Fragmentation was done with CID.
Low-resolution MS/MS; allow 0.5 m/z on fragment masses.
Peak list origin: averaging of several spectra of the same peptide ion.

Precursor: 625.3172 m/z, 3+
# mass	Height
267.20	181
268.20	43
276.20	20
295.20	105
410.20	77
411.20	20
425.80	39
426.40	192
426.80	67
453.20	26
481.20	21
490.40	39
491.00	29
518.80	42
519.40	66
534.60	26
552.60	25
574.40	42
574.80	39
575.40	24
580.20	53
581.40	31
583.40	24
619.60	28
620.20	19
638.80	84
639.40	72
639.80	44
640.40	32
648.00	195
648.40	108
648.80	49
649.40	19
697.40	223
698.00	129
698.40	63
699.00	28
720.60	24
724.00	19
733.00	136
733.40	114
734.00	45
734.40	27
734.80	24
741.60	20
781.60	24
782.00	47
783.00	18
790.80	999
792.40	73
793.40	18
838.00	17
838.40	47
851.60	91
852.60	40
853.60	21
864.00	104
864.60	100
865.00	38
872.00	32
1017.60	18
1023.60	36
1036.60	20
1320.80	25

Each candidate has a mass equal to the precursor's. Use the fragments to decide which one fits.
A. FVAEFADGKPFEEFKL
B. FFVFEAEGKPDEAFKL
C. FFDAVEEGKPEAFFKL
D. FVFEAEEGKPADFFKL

C, namely FFDAVEEGKPEAFFKL. Totals of matched b and y ions: 6 for A, 8 for B, 20 for C and 7 for D.

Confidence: 99%
Fragment matches:
a2 267.20
b2 295.20
b3 410.20
b3 iso1 411.20
y7++ or y11-H2O+++ 426.40
a4 453.20
b4 481.20
y8++ 490.40
y9++ 518.80
b5 580.20
y10++ 583.40
y11-H2O++ 638.80
y11++ 648.00
y12++ 697.40
y13++ 733.00
y14++ 790.80
b7 838.40
y7 851.60
y7 iso1 852.60
y15++ 864.00
b15++ 872.00
b9 1023.60
y9 1036.60